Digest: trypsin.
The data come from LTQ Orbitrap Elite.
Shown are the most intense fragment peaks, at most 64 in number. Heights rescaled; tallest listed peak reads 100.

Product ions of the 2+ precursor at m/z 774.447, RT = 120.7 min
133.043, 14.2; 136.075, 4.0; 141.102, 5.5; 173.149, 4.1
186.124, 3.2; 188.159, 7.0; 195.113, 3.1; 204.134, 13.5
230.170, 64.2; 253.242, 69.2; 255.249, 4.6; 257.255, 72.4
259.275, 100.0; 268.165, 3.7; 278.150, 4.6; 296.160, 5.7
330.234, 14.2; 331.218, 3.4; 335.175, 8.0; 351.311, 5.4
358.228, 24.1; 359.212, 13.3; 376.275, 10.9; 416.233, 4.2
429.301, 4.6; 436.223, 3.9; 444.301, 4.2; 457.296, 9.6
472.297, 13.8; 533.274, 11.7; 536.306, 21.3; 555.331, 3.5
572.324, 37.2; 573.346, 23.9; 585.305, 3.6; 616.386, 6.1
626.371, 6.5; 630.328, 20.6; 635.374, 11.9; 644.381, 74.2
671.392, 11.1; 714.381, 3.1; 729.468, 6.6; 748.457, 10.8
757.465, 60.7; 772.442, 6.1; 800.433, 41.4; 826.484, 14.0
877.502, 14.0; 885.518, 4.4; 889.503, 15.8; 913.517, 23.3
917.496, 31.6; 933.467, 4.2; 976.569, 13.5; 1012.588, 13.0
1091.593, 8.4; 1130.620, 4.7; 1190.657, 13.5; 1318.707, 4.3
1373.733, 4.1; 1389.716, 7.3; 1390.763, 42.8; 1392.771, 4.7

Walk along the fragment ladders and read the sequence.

Since the precursor at m/z 774.447 has charge 2+, its neutral mass is 1546.879 Da.

y ions: C-terminus first, starting mass water plus a proton (19.018):
y1 376.275: +357.257 = K(+229.16)
y2 536.306: +160.031 = C(+57.02)
y3 635.374: +99.068 = V
y4 748.457: +113.083 = L/I
y5 877.502: +129.045 = E
y6 976.569: +99.067 = V
y7 1091.593: +115.024 = D
y8 1190.657: +99.064 = V
Final y -> MH+: 357.23 = Q with the terminal +229.16

b ions read from the N-terminal end; the starting point is a proton (1.007):
b1 358.228: +357.221 = Q with the terminal +229.16
b2 457.296: +99.068 = V
b3 572.324: +115.028 = D
b4 671.392: +99.068 = V
b5 800.433: +129.041 = E
b6 913.517: +113.084 = L/I
b7 1012.588: +99.071 = V
How far from the last b ion to MH+ minus water? 517.29 = a gap, perhaps C(+57.02) + K(+229.16)

The spectrum is assigned to (tmt)-QVDVELVC(cam)K(tmt), calculated mass 1546.879 Da. The ladders do not distinguish L from I.

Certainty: near certain
Interpreted peaks:
133.043,immonium C(cam)
230.170,whole tag
330.234,a1
358.228,b1
376.275,y1
429.301,a2
457.296,b2
536.306,y2
572.324,b3
635.374,y3
671.392,b4
748.457,y4
772.442,a5
800.433,b5
877.502,y5
885.518,a6
913.517,b6
976.569,y6
1012.588,b7
1091.593,y7
1190.657,y8